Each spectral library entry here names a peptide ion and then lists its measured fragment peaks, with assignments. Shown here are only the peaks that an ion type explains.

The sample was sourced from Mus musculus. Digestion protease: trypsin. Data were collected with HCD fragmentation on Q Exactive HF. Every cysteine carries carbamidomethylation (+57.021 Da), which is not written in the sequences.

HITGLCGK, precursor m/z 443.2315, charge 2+
129.102 100 y1-H2O
130.086 21 y1-NH3
133.043 12 immonium C(cam)
147.112 28 y1
186.124 4 y2-H2O
204.134 19 y2
223.155 74 a2
251.149 25 b2
364.163 25 y3
409.220 8 b4
477.250 4 y4
522.305 7 b5
635.316 28 y6
748.401 11 y7
Conf.: 99%